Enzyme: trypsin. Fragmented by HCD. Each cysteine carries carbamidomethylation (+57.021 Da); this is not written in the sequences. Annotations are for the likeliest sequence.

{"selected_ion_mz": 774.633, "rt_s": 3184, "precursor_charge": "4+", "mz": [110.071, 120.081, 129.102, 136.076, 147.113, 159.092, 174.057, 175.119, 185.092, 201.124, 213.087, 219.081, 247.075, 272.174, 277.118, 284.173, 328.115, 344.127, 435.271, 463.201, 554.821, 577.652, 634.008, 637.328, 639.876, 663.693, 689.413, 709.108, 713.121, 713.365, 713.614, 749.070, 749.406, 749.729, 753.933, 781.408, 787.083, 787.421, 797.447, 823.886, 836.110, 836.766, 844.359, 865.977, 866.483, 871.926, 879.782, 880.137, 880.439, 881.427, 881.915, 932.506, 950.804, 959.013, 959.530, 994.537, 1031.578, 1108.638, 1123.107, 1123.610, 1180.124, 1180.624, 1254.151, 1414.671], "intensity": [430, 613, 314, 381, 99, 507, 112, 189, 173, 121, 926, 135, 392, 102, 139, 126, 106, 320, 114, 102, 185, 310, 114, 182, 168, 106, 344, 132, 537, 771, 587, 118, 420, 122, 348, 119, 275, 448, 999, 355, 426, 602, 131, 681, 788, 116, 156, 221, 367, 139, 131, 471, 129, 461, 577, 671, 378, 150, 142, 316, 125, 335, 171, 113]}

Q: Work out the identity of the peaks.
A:
| m/z | ion |
|---|---|
| 175.119 | y1 +R |
| 272.174 | y2 +P |
| 1108.638 | y9 |
| 554.821 | y9(2+) |
| 639.876 | y11(2+) +GL |
| 689.413 | y12(2+) +V |
| 753.933 | y13(2+) +E |
| 797.447 | y14(2+) +S |
| 865.977 | y15(2+) +H |
| 577.652 | y15(3+) |
| 959.013 | y16(2+) +W |
| 994.537 | y17(2+) +A |
| 1123.107 | y20(2+) +GSI |
| 749.070 | y20(3+) |
| 1180.124 | y21(2+) +N |
| 787.083 | y21(3+) |
| 836.110 | y22(3+) +F |
| 879.782 | y23(3+) +M |
| 247.075 | b2 +MD |
| 344.127 | b3 +P |
| 219.081 | a2 |
| 185.092 | int DP-CO |
| 201.124 | int SI |
| 213.087 | int DP |
| 328.115 | int DPD |
| 110.071 | Imm-H |
| 120.081 | Imm-F |
| 136.076 | Imm-Y |
| 159.092 | Imm-W |
| 787.421 | y21(3+)+i |
| 866.483 | y15(2+)+i |
| 1123.610 | y20(2+)+i |
| 1180.624 | y21(2+)+i |

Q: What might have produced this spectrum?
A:
1) MDPDMFNGSIAWHSEVGLPVYAHIRPR	99%